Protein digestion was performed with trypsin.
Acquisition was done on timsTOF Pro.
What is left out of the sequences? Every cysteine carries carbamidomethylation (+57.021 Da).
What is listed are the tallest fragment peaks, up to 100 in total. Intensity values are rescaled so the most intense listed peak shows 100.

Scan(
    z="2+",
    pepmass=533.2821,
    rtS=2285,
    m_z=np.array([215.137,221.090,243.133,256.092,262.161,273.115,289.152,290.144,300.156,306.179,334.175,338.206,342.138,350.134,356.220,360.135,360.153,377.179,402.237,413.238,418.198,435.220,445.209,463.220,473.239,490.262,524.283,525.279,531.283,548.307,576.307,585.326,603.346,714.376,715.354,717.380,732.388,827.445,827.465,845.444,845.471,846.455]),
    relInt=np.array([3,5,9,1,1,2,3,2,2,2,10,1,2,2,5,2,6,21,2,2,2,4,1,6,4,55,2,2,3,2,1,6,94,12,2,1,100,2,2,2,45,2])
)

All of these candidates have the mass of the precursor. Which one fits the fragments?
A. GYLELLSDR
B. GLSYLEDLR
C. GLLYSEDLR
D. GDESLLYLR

Option A.

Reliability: high
Interpreted peaks: 290.144 is y2 +DR, 377.179 is y3 +S, 490.262 is y4 +L, 603.346 is y5 +L, 732.388 is y6 +E, 845.471 is y7 +L, 221.090 is b2 +GY, 334.175 is b3 +L, 463.220 is b4 +E, 576.307 is b5 +L, 273.115 is y2-NH3, 360.153 is y3-NH3, 473.239 is y4-NH3, 585.326 is y5-H2O, 714.376 is y6-H2O, 715.354 is y6-NH3, 827.465 is y7-H2O, 445.209 is b4-H2O, 306.179 is a3, 548.307 is a5, 524.283 is precursor-H2O^2, 215.137 is int. LE-CO, 243.133 is int. LE, 338.206 is int. LEL-H2O, 356.220 is int. LEL